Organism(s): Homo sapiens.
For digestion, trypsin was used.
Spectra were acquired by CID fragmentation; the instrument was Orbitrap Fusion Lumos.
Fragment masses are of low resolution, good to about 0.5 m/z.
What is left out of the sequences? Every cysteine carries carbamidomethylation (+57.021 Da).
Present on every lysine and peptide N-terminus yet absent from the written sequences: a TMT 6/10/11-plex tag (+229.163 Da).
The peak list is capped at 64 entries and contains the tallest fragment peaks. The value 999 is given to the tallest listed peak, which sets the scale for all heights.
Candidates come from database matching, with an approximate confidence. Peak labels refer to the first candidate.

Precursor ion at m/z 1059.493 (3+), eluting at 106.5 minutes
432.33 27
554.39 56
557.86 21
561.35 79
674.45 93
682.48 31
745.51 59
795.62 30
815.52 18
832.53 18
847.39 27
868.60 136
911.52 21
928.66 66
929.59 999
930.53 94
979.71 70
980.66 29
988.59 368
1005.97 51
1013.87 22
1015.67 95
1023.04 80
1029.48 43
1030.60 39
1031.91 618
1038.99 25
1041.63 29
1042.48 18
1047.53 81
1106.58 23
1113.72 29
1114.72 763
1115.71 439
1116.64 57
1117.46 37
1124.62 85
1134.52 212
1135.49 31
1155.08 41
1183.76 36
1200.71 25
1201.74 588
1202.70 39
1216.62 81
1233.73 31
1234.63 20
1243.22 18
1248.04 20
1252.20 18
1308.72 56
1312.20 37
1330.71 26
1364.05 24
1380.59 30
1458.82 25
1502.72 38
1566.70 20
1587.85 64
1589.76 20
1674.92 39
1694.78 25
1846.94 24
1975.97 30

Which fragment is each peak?
432.33 (y3+ +EQR) | 561.35 (y4+ +E) | 674.45 (y5+ +L) | 745.51 (y6+ +A) | 832.53 (y7+ +S) | 929.59 (y8+ +P) | 1330.71 (y12+) | 1502.72 (y14+ +GD) | 1589.76 (y15+ +S) | 795.62 (y15++) | 1975.97 (y18+ +PCE) | 988.59 (y18++) | 1155.08 (y21++ +FVS) | 1248.04 (y23++ +GE) | 1312.20 (y25++ +GA) | 554.39 (b4+) | 682.48 (b6+ +GA) | 868.60 (b8+ +GE) | 1015.67 (b9+ +F) | 1114.72 (b10+ +V) | 1201.74 (b11+ +S) | 1458.82 (b13+ +PC) | 1587.85 (b14+ +E) | 1674.92 (b15+ +S) | 1846.94 (b17+ +GD) | 1124.62 (b21++) | 1308.72 (b25++) | 911.52 (y8-H2O+) | 1041.63 (y9-NH3+) | 1183.76 (b11-H2O+) | 1031.91 (b19++ or y19++) | 1216.62 (y11+ or b23++) | 930.53 (y8+ isotope) | 1042.48 (y9-NH3+ isotope) | 1202.70 (b11+ isotope)

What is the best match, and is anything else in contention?
PGAVGAGEFVSPCESGDNTGEPSALEEQR (98%)